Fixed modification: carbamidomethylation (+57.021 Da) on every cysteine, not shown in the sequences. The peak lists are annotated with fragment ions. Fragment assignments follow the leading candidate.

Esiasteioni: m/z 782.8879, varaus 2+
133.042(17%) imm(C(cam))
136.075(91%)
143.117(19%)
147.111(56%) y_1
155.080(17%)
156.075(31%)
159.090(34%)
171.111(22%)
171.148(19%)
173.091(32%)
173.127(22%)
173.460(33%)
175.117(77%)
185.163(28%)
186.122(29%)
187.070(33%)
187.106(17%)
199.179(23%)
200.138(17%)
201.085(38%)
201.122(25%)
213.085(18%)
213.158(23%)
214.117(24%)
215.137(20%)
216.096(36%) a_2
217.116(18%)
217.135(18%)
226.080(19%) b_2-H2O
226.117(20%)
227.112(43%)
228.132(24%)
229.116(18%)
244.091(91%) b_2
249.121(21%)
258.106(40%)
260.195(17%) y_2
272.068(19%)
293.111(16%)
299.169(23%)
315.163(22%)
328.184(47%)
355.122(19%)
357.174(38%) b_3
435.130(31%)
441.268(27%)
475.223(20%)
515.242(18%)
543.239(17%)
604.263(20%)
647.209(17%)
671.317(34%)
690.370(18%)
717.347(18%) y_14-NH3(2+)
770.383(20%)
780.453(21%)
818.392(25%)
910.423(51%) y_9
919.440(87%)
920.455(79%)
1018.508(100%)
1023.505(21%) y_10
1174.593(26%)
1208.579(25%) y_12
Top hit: NEINAISTACSSGLK (leaning, 75%) or other (doubtful, 25%)
Neutral mass: 1563.761 Da

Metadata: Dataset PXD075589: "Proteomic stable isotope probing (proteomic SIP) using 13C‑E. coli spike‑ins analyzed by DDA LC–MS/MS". The enzyme used for digestion was trypsin. Tandem mass spectra were obtained on Orbitrap Fusion by means of HCD fragmentation.